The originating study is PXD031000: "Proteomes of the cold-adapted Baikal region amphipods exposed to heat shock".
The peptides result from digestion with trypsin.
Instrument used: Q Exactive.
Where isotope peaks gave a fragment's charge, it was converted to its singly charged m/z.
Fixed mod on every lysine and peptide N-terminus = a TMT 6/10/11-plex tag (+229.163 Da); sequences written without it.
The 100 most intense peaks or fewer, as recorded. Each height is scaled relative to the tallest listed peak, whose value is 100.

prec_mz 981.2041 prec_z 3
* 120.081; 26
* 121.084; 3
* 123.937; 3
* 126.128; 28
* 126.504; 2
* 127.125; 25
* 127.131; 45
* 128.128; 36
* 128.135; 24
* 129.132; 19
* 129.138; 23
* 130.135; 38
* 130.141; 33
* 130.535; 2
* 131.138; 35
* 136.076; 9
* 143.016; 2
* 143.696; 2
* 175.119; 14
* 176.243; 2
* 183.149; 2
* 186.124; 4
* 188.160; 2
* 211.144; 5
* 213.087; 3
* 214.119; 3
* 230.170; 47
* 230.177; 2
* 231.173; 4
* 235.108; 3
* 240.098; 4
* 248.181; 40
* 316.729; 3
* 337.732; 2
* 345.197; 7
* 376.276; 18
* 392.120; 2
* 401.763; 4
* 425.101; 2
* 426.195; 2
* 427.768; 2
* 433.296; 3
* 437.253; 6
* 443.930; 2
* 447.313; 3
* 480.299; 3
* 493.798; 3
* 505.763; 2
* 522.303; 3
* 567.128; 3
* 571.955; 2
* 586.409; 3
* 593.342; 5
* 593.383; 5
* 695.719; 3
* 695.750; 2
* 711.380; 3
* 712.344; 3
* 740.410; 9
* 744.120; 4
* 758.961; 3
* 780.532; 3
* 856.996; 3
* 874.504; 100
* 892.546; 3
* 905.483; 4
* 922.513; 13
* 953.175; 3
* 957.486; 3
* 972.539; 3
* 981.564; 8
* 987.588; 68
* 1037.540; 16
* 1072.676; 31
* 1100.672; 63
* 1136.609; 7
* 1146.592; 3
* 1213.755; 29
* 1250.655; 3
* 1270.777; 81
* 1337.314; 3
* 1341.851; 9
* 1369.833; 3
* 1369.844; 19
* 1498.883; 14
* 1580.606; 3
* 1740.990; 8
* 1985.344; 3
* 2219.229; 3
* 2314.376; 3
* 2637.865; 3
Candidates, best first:
#1 DKGDLLLGVEQNVDM[Oxidation]VFASFIR picked at isotope +1 (prob. 99%)
Modifications: oxidation on M15; Molecular formula: C126[13C]8H216N30[15N]2O39S; Theoretical neutral mass: 2939.5832 Da; Intensity explained: 80%; Measured neutral mass: 2940.590 Da (M+1 peak); Stretches of unproven order: K2-D4, Q11-N12, V13-V16, S19-I21
Interpreted peaks:
ion	m/z
y1 +R	175.119
y4 +SFI	522.303
y5 +A	593.342
y6 +F	740.410
b1 +D	345.197
b4 +KGD	874.504
b5 +L	987.588
b6 +L	1100.672
b7 +L	1213.755
b8 +G	1270.777
b9 +V	1369.844
b10 +E	1498.883
b12 +QN	1740.990
y8-CH4SO	922.513
y9-CH4SO	1037.540
y10-CH4SO	1136.609
y11-CH4SO	1250.655
a6	1072.676
a9	1341.851
NV-CO internal	186.124
NV internal	214.119
SF internal	235.108
Imm-F	120.081
tag ion	230.170
tag reporter	126.128
tag reporter	127.125
tag reporter	127.131
tag reporter	128.128
tag reporter	128.135
tag reporter	129.132
tag reporter	129.138
tag reporter	130.135
tag reporter	130.141
tag reporter	131.138
Imm-F 13C	121.084
tag ion 13C	231.173